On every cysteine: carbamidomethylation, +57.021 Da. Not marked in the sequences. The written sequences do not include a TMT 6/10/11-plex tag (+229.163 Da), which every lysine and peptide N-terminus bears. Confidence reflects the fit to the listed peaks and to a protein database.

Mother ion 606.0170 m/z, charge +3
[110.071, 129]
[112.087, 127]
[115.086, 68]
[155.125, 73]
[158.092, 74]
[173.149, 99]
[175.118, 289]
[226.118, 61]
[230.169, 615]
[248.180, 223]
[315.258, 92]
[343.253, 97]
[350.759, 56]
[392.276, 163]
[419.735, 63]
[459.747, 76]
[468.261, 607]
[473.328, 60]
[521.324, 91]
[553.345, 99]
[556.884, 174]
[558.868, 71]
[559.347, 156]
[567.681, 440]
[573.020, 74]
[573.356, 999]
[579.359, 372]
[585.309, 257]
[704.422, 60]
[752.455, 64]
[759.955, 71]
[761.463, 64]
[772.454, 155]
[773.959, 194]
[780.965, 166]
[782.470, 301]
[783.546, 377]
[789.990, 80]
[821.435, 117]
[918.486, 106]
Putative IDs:
1) LKT(+79.97)PPRPQGQR | 99%
Modifications: phosphorylation on T3 | Formula: C71[13C]8H137N22[15N]2O22P | Monoisotopic mass: 1815.0286 Da | Bond coverage: 6 of 10 | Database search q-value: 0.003 | Protein's organism: Homo sapiens | Measured neutral mass: 1815.029 Da | Order not shown by the fragments: P5-R6, P7-Q10
Fragment annotation: imm R-NH3 = 112.087 | y1-NH3+ = 158.092 | y1+ = 175.118 | int(PQ) = 226.118 | tag ion = 230.169 | a1+ = 315.258 | b1+ = 343.253 | b2++ = 350.759 | b3-H3PO4++ = 392.276 | y7++ = 419.735 | y8-NH3++ = 459.747 | y8++ = 468.261 | prec-H3PO4+++ = 573.356 | y5+ = 585.309 | b3-H3PO4+ = 783.546 | y7-NH3+ = 821.435 | y8-NH3+ = 918.486

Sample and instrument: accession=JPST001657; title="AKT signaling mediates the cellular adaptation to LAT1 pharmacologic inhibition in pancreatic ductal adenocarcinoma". Taxon: Homo sapiens. Digestion was done with trypsin. Which instrument? Q Exactive.